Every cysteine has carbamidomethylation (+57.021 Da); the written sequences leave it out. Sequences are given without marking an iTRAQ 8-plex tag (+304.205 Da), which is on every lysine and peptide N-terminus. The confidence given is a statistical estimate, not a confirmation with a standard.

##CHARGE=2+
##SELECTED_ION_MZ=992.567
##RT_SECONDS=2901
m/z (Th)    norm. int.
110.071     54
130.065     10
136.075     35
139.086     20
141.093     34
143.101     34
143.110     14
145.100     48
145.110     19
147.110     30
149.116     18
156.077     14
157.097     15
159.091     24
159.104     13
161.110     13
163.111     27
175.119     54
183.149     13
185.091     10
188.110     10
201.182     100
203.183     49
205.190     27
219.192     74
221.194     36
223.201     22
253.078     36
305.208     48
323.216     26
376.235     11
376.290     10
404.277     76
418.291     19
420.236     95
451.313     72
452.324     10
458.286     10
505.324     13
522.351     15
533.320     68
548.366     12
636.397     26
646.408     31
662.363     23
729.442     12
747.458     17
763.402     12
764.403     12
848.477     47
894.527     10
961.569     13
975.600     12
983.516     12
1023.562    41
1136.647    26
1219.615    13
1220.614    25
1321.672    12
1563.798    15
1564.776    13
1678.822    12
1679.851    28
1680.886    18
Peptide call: VELTFELPDNAK
Confidence: 99%
Modifications: only the fixed ones | Calculated mass: 1983.1138 Da | Matched intensity: 28% | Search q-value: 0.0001 | Source protein: Transmembrane emp24 domain-containing protein 7 (C7M84_007700, A0A3R7QBM8) | Residues: 21-32 | Species: Penaeus vannamei | Measured neutral mass: 1983.119 Da | Cleavage: one end was not made by the enzyme
Marked peaks: y1 (451.313); y2 (522.351); y3 (636.397); y5 (848.477); y6 (961.569); b1 (404.277); b2 (533.320); b3 (646.408); b4 (747.458); b5 (894.527); b6 (1023.562); b7 (1136.647); y9-NH3 (1321.672); y11-NH3 (1563.798); b4-H2O (729.442); a1 (376.290); a2 (505.324)

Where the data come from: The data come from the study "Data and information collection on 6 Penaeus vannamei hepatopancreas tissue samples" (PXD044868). Biological source: Penaeus vannamei. Conditions of this sample: material: hepatopancreas; treatment: white spot syndrome virus infection; time: 12 h post infection. The digesting enzyme was trypsin. Data were collected on Q Exactive HF.